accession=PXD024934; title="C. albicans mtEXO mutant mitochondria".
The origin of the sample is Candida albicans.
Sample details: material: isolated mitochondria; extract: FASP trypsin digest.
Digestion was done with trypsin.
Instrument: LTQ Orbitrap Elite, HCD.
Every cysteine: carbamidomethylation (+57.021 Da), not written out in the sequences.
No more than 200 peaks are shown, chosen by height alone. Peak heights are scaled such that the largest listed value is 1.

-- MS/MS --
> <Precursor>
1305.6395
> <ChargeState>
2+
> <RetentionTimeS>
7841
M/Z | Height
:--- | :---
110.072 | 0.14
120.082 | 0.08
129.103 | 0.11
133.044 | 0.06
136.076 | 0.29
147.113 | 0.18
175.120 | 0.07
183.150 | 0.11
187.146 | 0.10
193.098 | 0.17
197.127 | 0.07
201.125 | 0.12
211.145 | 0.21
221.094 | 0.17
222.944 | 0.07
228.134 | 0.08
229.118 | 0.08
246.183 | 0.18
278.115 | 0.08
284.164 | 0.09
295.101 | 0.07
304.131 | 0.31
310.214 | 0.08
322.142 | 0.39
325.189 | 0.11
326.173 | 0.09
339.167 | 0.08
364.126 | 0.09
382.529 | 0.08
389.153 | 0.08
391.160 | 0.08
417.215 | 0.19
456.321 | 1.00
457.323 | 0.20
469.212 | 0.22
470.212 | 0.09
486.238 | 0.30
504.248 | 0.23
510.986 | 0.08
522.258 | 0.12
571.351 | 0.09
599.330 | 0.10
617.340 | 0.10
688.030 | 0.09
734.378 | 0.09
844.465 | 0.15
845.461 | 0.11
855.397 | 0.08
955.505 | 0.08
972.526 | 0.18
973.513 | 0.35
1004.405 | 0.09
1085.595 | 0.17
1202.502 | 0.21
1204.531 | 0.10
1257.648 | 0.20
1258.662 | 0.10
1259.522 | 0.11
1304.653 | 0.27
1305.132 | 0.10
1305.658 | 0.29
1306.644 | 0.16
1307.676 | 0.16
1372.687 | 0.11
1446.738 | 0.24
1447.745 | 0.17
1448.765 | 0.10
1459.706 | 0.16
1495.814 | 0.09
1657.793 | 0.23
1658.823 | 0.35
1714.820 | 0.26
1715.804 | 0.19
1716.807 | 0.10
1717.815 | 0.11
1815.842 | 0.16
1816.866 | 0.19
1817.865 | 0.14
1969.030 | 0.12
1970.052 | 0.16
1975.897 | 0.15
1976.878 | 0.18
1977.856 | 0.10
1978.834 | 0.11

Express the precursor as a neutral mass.
2609.264 Da [(m/z − 1.00728) × 2].

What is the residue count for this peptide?
24 residues in total.

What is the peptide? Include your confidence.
{"GYTISLCTGPTSDGDIQCLDPLVK": "90%"}

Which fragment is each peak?
456.321  y4
322.142  b3
304.131  b3-H2O
136.076  imm Y
1714.820  y16
504.248  b5-H2O
1657.793  y15
211.145  PL internal
1257.648  y11
457.323  y4 isotope
417.215  b4-H2O
246.183  y2
147.113  y1
972.526  y8
1085.595  y9
221.094  b2
193.098  a2
1459.706  y13
844.465  y7
1975.897  y18
522.258  b5
201.125  IS internal
1372.687  y12
129.103  y1-H2O
183.150  PL-CO internal
1258.662  y11 isotope
617.340  b6-H2O
326.173  LDP internal
571.351  y5
955.505  y8-NH3
310.214  PLV internal
229.118  DI internal
389.153  CLD internal
133.044  imm C(cam)

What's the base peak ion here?
m/z 456.321 is y4: the last 4 residues (PLVK), charge 1+.

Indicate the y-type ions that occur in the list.
y1, y2, y4, y5, y7, y8, y9, y11, y12, y13, y15, y16 and y18.

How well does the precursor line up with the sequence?
Theory gives m/z 1305.6249; the error is then +11.2 ppm.